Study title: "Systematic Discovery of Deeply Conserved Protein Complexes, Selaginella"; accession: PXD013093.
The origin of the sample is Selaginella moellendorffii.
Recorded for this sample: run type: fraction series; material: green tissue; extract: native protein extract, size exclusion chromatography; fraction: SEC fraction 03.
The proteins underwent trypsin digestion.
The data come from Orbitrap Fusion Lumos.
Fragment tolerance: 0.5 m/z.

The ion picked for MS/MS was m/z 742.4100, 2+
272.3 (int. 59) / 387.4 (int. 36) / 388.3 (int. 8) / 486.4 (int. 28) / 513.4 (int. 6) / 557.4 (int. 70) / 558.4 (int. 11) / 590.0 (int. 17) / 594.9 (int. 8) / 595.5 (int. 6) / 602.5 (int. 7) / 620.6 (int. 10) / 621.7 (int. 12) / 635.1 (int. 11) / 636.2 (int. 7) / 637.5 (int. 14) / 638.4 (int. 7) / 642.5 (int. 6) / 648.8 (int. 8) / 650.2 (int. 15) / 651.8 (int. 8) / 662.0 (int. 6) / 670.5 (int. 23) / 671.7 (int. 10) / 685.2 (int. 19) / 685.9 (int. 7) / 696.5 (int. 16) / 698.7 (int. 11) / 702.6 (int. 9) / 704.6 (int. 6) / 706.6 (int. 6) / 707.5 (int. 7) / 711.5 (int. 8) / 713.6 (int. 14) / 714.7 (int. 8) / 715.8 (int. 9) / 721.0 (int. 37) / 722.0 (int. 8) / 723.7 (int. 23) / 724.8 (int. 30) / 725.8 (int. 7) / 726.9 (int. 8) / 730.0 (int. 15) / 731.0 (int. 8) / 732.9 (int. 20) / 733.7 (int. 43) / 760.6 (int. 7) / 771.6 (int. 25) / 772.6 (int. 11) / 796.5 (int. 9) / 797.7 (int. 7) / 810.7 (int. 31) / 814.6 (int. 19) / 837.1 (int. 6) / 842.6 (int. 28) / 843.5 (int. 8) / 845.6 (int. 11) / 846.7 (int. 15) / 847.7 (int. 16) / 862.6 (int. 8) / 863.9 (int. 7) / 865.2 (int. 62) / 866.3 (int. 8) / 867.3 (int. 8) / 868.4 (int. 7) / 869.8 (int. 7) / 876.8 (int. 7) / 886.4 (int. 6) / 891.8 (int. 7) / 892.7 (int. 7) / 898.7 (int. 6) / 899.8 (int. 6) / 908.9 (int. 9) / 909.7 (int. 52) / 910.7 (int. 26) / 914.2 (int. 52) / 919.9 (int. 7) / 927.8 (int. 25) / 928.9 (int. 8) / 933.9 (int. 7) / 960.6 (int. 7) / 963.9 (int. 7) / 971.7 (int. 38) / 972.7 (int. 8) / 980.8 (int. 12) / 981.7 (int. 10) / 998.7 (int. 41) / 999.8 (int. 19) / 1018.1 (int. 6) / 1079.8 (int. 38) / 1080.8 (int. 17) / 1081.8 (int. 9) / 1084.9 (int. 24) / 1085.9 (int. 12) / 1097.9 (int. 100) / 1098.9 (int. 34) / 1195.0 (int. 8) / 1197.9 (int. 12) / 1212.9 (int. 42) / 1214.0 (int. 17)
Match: NATLLEATLAVDPR (confidence 99%)
Monoisotopic mass: 1482.8042 Da; Explained intensity: 56%; Bonds covered: 11 of 13; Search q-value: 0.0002; Order taken from the database: N1-A2, P13-R14
Peak labels:
ion	m/z
y2	272.3
y3	387.4
y3 13C	388.3
y4	486.4
b5	513.4
y5	557.4
y5 13C	558.4
b6	642.5
y12²⁺	650.2
y6	670.5
b7-NH3	696.5
b7	713.6
b7 13C	714.7
p-H2O²⁺	733.7
y7	771.6
y7 13C	772.6
b8-H2O	796.5
b8	814.6
y8	842.6
y8 13C	843.5
b9-H2O	909.7
b9-H2O 13C	910.7
b9	927.8
b9 13C	928.9
y9	971.7
y9 13C	972.7
b10-H2O	980.8
b10	998.7
b10 13C	999.8
b11-H2O	1079.8
y10	1084.9
y10 13C	1085.9
b11	1097.9
b11 13C	1098.9
b12-H2O	1195.0
y11	1197.9
b12	1212.9
b12 13C	1214.0